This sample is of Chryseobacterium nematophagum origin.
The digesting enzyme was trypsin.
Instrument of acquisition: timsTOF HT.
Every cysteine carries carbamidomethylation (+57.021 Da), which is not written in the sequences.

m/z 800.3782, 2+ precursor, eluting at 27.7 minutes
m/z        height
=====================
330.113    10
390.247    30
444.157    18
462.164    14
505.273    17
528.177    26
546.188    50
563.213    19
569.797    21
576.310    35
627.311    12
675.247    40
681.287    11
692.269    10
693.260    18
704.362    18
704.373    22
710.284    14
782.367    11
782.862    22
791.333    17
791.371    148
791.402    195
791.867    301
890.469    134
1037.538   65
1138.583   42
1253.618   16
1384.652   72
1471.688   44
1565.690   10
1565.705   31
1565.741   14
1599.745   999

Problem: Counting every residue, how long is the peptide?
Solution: Residues: 14.

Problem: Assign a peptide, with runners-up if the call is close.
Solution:
1. QSMDTFVSQADKSR (0.99)

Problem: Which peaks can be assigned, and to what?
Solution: 330.113 b3-NH3, 390.247 y3, 444.157 b4-H2O, 462.164 b4, 505.273 y4, 546.188 b5-NH3, 563.213 b5, 569.797 y10++, 576.310 y5, 627.311 y11++, 692.269 b6-H2O, 693.260 b6-NH3, 704.373 y6, 710.284 b6, 791.333 b7-H2O, 791.371 precursor-H2O++, 791.402 y7, 791.867 precursor-NH3++, 890.469 y8, 1037.538 y9, 1138.583 y10, 1253.618 y11, 1384.652 y12, 1471.688 y13, 1599.745 precursor